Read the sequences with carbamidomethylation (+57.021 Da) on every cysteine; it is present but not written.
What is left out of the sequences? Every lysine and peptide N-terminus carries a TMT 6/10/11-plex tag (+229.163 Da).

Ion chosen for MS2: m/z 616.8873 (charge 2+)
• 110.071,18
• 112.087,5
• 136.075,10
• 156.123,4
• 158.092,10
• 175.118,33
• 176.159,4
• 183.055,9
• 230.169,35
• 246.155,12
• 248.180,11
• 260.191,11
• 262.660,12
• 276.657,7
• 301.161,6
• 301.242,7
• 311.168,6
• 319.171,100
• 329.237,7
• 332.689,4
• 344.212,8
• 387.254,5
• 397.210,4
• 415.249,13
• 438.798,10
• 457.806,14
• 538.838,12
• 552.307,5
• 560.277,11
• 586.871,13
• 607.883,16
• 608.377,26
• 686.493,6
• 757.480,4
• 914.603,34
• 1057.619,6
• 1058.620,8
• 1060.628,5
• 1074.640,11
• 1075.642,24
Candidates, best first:
#1 VKLDGSR [moderate, 80%]
#2 anything else [very weak, 20%]
Annotation: [(112.087, "Imm-R-NH3"), (158.092, "y1-NH3"), (175.118, "y1"), (230.169, "cleaved tag"), (301.161, "y3-H2O"), (301.242, "a1"), (319.171, "y3"), (329.237, "b1"), (457.806, "b4++"), (607.883, "precursor-H2O++"), (608.377, "precursor-NH3++"), (686.493, "b2"), (914.603, "b4")]

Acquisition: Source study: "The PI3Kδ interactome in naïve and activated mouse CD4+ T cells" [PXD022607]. Derived from Mus musculus. Sample conditions: material: CD4+ T cell blasts; extract: streptavidin affinity purification; mixed: p110δ-AviTag vs control pull-down, unstimulated vs TCR-stimulated. Cleavage enzyme: trypsin. Fragmentation by HCD; spectra measured on Q Exactive Plus.